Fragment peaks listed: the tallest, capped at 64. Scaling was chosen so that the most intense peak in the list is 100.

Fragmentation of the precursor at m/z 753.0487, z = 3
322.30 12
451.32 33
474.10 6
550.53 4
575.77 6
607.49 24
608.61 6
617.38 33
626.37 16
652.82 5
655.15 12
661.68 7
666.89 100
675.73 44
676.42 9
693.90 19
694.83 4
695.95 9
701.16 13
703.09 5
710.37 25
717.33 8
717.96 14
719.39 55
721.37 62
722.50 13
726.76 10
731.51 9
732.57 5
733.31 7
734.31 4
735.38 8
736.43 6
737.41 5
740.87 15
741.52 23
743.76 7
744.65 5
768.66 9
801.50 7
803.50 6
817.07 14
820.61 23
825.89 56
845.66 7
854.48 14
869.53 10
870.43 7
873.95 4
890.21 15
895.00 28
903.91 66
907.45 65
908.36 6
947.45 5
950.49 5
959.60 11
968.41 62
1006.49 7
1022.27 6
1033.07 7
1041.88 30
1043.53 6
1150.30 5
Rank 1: C(+57.02)AGPAHAPLFGATVSVNGVEFR [0.99]
PTMs: carbamidomethylation on C1
Calculated monoisotopic mass: 2256.1110 Da
Precursor error: +5.9 ppm
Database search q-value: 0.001
Observed mass: 2256.124 Da
Labelled peaks: b14-H2O++ (666.89), b19++ (903.91), y8 (907.45), b20++ (968.41), y6 (721.37), b17++ (825.89), b15++ (719.39), b14++ (675.73), b13-H2O++ (617.38), y3 (451.32), b21++ (1041.88), b19-H2O++ (895.00), b15-H2O++ (710.37), y5 (607.49), y7 (820.61), b13++ (626.37), b17-H2O++ (817.07), b18++ (854.48), y6 iso1 (722.50), y2 (322.30), b20-H2O++ (959.60), y9 (1006.49), y7-NH3 (803.50), b12++ (575.77), y8 iso1 (908.36), y5 iso1 (608.61), y4 (550.53)

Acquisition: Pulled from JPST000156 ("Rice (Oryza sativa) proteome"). The sample is from Oryza sativa. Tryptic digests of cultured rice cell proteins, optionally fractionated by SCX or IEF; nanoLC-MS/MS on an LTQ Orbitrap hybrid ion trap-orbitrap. Recorded for this sample: material: undifferentiated cultured cells; extract: tryptic digest; fraction: IEF fraction 4. Proteolysis was carried out with trypsin. Recorded on LTQ Orbitrap. Fragments were measured at unit resolution, so match them within 0.5 m/z.